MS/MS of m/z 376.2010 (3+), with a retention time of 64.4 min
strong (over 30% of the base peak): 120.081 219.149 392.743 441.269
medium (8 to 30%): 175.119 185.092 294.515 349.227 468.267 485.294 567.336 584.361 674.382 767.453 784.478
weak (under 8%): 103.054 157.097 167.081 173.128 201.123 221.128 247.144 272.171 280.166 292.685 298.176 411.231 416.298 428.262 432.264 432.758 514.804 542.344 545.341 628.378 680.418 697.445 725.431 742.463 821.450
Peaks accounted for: imm. F = 120.081; y1 = 175.119; y6^2 = 411.231; y3 = 416.298; y4 = 545.341; y5 = 674.382; y6 = 821.450
Proposed peptide: FGTFEELKR
ID confidence: 0.99
Competing matches: none
PTMs: none
Formula: C52H79N13O15
Theoretical neutral mass: 1125.5819 Da
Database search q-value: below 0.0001
Neutral mass: 1125.581 Da
Order taken from the database: F1-T3, L7-K8

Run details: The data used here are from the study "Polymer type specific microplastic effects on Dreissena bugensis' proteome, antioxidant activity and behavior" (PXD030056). The biological source of the sample is Dreissena rostriformis bugensis. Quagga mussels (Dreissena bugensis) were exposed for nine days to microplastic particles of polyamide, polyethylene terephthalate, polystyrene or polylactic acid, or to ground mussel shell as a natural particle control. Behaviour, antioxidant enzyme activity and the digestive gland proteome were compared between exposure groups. Sample details: material: digestive gland. The peptides result from digestion with trypsin. Instrument for these spectra: Q Exactive HF-X.